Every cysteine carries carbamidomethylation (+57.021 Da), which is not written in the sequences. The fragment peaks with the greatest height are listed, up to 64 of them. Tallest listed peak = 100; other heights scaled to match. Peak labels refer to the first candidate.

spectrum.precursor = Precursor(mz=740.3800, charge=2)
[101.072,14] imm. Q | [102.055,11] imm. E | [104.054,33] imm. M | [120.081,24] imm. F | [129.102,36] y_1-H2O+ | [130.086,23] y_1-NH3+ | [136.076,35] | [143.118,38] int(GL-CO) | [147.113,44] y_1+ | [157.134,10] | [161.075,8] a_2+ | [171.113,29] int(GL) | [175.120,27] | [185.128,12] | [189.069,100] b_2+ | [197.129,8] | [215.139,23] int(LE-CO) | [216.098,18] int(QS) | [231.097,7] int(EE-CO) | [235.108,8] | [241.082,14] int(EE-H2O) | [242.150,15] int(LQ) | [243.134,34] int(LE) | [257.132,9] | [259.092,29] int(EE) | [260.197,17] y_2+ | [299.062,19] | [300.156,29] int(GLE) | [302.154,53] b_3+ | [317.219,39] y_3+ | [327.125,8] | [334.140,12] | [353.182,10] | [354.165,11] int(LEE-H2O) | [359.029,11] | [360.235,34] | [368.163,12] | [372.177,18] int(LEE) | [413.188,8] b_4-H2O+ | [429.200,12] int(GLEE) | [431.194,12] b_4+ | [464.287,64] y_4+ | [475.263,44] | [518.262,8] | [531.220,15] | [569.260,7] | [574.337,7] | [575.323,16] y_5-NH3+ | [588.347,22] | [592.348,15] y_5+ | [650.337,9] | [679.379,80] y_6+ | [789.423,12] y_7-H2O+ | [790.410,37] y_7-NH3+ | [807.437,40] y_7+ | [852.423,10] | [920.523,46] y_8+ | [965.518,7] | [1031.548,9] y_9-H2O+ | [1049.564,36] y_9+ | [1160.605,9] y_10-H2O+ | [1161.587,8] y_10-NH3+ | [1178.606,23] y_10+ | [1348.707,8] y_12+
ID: MGLEELQSQFGLK (99%)
Chemical formula: C65H106N16O21S
Monoisotopic mass: 1478.7439 Da
Explained intensity: 76%
Species: Homo sapiens
Measured neutral mass: 1478.745 Da
Order not fixed by the main ion series: none

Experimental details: The sample is from Homo sapiens. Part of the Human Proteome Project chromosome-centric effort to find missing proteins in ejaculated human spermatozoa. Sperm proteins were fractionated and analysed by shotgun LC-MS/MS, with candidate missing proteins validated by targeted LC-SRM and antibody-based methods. Recorded for this sample: material: ejaculated spermatozoa. Proteolysis was carried out with trypsin. These are HCD spectra.